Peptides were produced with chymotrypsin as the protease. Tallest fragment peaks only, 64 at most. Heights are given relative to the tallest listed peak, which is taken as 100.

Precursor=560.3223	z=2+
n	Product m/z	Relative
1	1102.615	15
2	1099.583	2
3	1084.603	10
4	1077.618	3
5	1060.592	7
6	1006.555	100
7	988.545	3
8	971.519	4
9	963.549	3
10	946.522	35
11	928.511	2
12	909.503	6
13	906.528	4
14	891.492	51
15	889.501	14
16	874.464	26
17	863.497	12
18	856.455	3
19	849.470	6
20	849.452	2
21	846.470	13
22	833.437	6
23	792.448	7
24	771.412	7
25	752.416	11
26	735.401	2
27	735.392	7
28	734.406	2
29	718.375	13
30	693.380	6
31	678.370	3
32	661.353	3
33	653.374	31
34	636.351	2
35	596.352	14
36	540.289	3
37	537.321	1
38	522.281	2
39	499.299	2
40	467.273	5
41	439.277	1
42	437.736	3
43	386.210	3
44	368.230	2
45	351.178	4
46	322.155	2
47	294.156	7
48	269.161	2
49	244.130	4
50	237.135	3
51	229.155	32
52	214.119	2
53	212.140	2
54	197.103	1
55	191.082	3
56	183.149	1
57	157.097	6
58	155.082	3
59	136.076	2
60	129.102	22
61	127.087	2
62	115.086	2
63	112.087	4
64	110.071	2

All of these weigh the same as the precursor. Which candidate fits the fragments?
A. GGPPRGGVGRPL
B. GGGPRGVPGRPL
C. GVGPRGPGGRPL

Option C, GVGPRGPGGRPL. How many b and y ions match? 6 for A, 5 for B and 13 for C.

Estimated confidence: high
Fragment ions:
y2: 229.155
y5: 499.299
y6: 596.352
y7: 653.374
y9: 906.528
y10: 963.549
b2: 157.097
b3: 214.119
b5: 467.273
b8: 678.370
b9: 735.392
b10: 891.492
b11: 988.545
y3-NH3: 368.230
y7-NH3: 636.351
y8-NH3: 792.448
y9-NH3: 889.501
y10-NH3: 946.522
b10-NH3: 874.464
b10-NH3++: 437.736
b11-NH3: 971.519
a2: 129.102
a5: 439.277
a10: 863.497
int(GP-CO): 127.087
int(GP): 155.082
int(PRGPGG): 522.281
imm. R-NH3: 112.087